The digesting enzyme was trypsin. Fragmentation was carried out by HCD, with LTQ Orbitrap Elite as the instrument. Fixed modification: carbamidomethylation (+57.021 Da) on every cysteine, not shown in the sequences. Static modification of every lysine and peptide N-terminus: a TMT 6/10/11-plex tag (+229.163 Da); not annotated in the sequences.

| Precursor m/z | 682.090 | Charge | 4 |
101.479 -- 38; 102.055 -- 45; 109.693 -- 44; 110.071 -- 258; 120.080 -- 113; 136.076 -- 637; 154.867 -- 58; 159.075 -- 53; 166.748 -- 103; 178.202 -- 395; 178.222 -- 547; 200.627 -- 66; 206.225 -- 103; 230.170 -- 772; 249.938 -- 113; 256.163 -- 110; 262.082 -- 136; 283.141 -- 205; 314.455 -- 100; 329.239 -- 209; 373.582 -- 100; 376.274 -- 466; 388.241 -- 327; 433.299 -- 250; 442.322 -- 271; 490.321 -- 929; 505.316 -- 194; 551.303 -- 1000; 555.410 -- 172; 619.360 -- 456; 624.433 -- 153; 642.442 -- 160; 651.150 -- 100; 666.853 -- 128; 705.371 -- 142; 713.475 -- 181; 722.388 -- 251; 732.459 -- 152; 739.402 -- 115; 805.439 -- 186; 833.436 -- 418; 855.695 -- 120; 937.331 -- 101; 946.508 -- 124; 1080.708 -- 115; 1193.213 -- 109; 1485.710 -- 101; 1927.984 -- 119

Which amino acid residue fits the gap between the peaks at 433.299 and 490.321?
The interval measures 57.022 and matches glycine (G), residue mass 57.021.

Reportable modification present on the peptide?
Yes. Mods: oxidation on M11.

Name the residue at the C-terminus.
K, that is, lysine.

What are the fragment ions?
376.274 = y1, 433.299 = y2, 490.321 = y3, 619.360 = y4, 732.459 = y5, 388.241 = b2, 551.303 = b3, 705.371 = b5, 833.436 = b6, 946.508 = b7, 805.439 = a6, 283.141 = PGQ internal, 102.055 = immonium E, 120.080 = immonium F, 136.076 = immonium Y, 230.170 = cleaved tag

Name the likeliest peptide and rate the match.
SAYPGQITSNM(ox)FCAGYLEGGK (99%)